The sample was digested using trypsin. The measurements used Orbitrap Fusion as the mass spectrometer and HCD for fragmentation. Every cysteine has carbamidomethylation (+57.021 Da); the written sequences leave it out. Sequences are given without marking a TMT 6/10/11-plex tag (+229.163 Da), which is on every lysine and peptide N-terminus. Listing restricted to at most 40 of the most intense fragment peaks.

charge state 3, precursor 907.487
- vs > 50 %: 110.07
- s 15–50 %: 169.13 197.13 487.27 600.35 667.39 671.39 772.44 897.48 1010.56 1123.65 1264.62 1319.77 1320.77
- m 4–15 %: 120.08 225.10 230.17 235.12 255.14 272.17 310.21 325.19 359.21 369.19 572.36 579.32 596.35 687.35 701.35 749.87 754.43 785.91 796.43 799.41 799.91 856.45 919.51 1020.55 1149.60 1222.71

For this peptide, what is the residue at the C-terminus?
The residue is arginine (R).

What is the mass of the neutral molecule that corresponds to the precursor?
2719.439 Da, where the mass equals 3 times (m/z − 1.00728).

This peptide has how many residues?
22 residues in total.

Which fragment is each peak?
272.17 -> y2 +PR, 596.35 -> y5 +PLN, 667.39 -> y6 +A, 796.43 -> y7 +E, 897.48 -> y8 +T, 1010.56 -> y9 +L, 1123.65 -> y10 +L, 1222.71 -> y11 +V, 1319.77 -> y12 +P, 359.21 -> b1 +E, 487.27 -> b2 +Q, 600.35 -> b3 +L, 671.39 -> b4 +A, 772.44 -> b5 +T, 919.51 -> b6 +F, 1020.55 -> b7 +T, 1149.60 -> b8 +E, 1264.62 -> b9 +D, 701.35 -> b10(2+) +H, 749.87 -> b11(2+) +P, 799.41 -> b12(2+) +V, 255.14 -> y2-NH3, 369.19 -> y3-NH3, 579.32 -> y5-NH3, 754.43 -> b5-H2O, 572.36 -> a3, 169.13 -> internal PV-CO, 197.13 -> internal PV, 235.12 -> internal HP, 310.21 -> internal PVL, 325.19 -> internal PLN, 110.07 -> imm H, 120.08 -> imm F, 230.17 -> cleaved tag, 799.91 -> b12(2+) iso1, 1320.77 -> y12 iso1

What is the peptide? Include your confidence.
EQLATFTEDHPVLLTEAPLNPR
Chance of being right: 99%

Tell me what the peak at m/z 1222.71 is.
The peak at m/z 1222.71 is the ion y11, which here means the last 11 residues (VLLTEAPLNPR), charge 1+.